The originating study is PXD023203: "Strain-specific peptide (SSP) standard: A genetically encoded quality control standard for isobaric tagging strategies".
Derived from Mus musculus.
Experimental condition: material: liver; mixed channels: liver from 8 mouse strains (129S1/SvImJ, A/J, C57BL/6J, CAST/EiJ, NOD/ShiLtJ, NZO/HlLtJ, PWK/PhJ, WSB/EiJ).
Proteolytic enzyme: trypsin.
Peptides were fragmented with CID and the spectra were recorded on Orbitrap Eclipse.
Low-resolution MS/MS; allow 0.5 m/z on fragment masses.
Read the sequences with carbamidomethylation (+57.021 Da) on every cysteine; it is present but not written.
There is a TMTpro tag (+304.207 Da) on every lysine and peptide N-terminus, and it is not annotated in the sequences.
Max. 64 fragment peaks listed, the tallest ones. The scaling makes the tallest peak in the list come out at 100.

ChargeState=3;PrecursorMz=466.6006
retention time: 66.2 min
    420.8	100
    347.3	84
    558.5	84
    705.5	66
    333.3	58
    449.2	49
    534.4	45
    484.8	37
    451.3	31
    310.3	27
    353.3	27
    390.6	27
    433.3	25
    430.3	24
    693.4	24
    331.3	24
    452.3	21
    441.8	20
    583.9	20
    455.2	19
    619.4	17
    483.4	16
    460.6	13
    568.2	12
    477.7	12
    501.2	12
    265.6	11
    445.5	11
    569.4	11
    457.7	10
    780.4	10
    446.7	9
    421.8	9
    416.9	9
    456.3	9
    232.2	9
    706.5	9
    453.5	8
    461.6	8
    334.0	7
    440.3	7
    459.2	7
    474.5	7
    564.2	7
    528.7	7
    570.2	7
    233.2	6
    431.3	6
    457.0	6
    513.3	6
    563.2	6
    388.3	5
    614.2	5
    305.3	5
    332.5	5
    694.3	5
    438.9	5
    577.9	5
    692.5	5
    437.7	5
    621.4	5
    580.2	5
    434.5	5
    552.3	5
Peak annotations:
y2 232.2
y3 331.3
y7++ 353.3
b4++ 420.8
y4 430.3
y4 isotope 431.3
b1 433.3
b1 isotope 434.5
b5++ 449.2
parent-H2O+++ 460.6
y9++ 483.4
b6++ 484.8
y5 501.2
b2-NH3 513.3
b7++ 534.4
y6 558.5
b8++ 583.9
b3 693.4
b3 isotope 694.3
y7 705.5
y7 isotope 706.5
What it could be: {"QPYFGAVVGR": 0.99}
Calculated monoisotopic mass: 1396.7788 Da
Bonds covered: 7 of 9
From protein: Galactose mutarotase (Galm, Q8K157)
Species: Mus musculus